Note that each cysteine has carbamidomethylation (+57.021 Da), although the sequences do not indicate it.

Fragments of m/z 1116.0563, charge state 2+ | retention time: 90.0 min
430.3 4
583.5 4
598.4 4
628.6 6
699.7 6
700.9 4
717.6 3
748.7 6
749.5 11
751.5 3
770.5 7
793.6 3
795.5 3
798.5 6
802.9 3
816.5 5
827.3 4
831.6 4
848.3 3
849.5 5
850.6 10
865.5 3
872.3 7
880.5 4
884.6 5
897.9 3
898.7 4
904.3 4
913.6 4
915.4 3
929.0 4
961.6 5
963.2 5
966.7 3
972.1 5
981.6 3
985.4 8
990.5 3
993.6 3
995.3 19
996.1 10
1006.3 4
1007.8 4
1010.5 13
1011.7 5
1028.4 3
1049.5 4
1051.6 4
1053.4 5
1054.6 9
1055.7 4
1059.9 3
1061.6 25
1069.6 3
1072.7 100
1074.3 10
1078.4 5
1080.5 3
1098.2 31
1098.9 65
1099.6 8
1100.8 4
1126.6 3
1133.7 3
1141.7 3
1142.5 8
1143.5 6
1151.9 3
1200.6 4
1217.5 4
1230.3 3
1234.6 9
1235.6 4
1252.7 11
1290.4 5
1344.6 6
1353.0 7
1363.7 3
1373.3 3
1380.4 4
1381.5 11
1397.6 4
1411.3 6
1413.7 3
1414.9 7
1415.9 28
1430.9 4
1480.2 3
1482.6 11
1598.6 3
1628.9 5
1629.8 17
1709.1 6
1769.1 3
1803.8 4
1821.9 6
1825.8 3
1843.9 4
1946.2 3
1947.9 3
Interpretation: FPLMLDVYELCTPELQEK(+6)
Posterior probability: 99%
PTMs: a heavy SILAC label on K18
Precursor mass error: -0.7 ppm
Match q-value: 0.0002
Protein match: Ubiquitin carboxyl-terminal hydrolase 14 (Usp14, Q9JMA1)
Organism: Mus musculus
Measured neutral mass: 2230.098 Da
Identified fragments: 749.5 [y6+] | 798.5 [b7-H2O+] | 816.5 [b7+] | 850.6 [y7+] | 961.6 [b8-H2O+] | 1010.5 [y8+] | 1234.6 [y10-H2O+] | 1252.7 [y10+] | 1363.7 [b11-H2O+] | 1381.5 [b11+] | 1397.6 [y11-H2O+] | 1415.9 [y11+] | 1482.6 [b12+] | 1629.8 [y13+] | 1803.8 [b15-H2O+] | 1821.9 [b15+]

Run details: Sample origin: Mus musculus. Sample details: strain: TtT/GF; material: cultured cells; silac mix: vehicle (light) and TGFβ (heavy); fraction: fraction 2. The digestion used trypsin. Run on LTQ Orbitrap. Fragment masses are of low resolution, good to about 0.5 m/z.